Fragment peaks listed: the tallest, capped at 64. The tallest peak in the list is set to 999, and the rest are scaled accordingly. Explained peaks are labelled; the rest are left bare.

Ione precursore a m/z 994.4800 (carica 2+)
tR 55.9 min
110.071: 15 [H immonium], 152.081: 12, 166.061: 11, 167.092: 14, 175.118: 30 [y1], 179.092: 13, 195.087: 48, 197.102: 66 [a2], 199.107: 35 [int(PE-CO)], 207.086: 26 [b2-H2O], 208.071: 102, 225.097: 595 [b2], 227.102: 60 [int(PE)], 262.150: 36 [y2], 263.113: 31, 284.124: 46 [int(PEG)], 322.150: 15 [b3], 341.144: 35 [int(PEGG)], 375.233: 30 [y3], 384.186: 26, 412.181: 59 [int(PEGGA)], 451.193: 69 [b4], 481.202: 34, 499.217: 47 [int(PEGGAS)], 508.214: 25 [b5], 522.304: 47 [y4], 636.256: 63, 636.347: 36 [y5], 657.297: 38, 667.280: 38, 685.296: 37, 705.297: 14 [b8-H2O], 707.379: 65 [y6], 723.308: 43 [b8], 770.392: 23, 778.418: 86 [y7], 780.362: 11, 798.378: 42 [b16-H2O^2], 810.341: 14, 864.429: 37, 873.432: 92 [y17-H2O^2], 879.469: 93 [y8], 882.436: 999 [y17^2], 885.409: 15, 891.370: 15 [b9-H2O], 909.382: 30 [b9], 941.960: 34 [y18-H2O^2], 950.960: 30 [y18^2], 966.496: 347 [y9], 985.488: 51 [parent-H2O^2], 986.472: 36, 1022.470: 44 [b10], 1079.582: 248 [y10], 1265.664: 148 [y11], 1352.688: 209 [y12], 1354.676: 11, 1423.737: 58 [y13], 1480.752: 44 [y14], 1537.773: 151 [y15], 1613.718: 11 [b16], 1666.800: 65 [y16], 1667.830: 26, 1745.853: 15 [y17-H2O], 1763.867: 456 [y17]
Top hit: SHPEGGASWLSTAANFLSR 99%
Modifications: none
Theoretical neutral mass: 1986.9548 Da
Share of listed intensity explained: 88%
Cleavages seen: 18 of 18
From protein: Armadillo repeat-containing protein 1 (ARMC1, Q9NVT9)
Residues: 260-278
Neutral mass: 1986.945 Da
Residues whose order the peaks leave open: none

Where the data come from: Sample organism: Homo sapiens. Fragmentation: HCD.